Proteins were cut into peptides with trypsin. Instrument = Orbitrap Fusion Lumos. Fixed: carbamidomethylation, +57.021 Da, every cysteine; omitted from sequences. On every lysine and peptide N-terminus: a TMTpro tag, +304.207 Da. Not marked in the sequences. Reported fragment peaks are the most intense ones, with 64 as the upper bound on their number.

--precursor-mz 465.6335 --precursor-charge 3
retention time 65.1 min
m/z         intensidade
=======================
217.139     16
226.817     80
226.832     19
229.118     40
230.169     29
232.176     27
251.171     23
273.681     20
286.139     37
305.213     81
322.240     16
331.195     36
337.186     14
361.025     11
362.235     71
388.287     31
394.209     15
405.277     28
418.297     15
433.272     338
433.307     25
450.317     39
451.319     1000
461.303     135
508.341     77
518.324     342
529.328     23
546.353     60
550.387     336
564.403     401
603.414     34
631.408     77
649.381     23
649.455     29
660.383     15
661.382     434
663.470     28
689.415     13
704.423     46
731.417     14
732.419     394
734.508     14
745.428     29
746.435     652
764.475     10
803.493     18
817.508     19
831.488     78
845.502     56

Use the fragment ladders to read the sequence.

Converting the precursor at m/z 465.6335 (3+) to neutral mass gives 1393.879 Da.

The y-ion series, read from the C-terminus, with a start of 19.018 (water plus a proton):
y1 451.319: +432.301 = K(+304.21)
y2 564.403: +113.084 = L/I
y3 663.470: +99.067 = V
y4 734.508: +71.038 = A
The whole peptide (MH+) lies 660.38 above the last y ion, matching an unresolved gap

The b-ion series, read from the N-terminus, with a start of 1.007 (one proton):
b1 433.272: +432.265 = Q with the terminal +304.21
b2 546.353: +113.081 = L/I
b3 661.382: +115.029 = D
b4 732.419: +71.037 = A
b5 831.488: +99.069 = V
MH+ - H2O - last b ion: 545.39 = possibly K(+304.21) + L/I

The matched peptide is QIDAVLK, calculated mass 1393.879 Da. The steps do not tell L from I, so the letters chosen there are not shown by the ladders.

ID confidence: near certain, 99%
Identified fragments:
229.118: int. ID
286.139: int. DAV
305.213: whole tag
405.277: a(1)
433.272: b(1)
433.307: y(1)-H2O
451.319: y(1)
529.328: b(2)-NH3
546.353: b(2)
564.403: y(2)
661.382: b(3)
663.470: y(3)
704.423: a(4)
732.419: b(4)
734.508: y(4)
803.493: a(5)
831.488: b(5)